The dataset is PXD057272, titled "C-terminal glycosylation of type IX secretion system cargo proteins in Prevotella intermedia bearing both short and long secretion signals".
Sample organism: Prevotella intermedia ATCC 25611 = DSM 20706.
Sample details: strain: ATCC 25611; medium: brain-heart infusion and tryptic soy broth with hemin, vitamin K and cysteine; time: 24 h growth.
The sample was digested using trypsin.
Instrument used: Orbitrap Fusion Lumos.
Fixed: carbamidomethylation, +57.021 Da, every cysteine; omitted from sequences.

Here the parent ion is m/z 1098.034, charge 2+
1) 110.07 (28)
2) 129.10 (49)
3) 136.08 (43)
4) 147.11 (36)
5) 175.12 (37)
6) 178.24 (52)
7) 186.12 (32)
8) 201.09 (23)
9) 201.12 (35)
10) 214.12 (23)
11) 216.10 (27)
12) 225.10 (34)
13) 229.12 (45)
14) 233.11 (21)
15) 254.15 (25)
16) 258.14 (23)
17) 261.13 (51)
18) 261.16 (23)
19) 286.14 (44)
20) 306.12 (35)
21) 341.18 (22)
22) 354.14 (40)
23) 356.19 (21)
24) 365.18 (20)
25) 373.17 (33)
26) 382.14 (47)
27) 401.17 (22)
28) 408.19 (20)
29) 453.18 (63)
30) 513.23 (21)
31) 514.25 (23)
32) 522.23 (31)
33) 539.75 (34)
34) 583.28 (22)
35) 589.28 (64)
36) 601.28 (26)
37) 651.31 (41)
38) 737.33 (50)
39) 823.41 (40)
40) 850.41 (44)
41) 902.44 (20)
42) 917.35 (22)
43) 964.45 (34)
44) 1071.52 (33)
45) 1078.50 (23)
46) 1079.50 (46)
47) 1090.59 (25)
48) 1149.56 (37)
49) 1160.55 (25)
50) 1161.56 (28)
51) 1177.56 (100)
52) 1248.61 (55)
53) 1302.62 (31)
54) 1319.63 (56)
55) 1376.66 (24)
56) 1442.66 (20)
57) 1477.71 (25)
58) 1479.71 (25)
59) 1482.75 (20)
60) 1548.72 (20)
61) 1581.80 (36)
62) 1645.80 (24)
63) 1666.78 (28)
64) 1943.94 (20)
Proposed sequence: HSEPASQINNVAAGTSLGDLDV, 0.99
Intensity explained: 42%; Termini: one end was not made by the enzyme
Peaks accounted for: 110.07: immonium H, 225.10: b2, 233.11: y2, 258.14: SLG internal, 286.14: LGD internal, 354.14: b3, 356.19: QIN internal, 373.17: SLGD internal, 401.17: GDLD internal, 522.23: b5, 589.28: b11^2, 651.31: b13-H2O^2, 737.33: b7, 850.41: b8, 964.45: b9, 1078.50: b10, 1160.55: b11-NH3, 1161.56: b11-NH3+i, 1177.56: b11, 1248.61: b12, 1302.62: b13-NH3, 1319.63: b13, 1376.66: b14, 1477.71: b15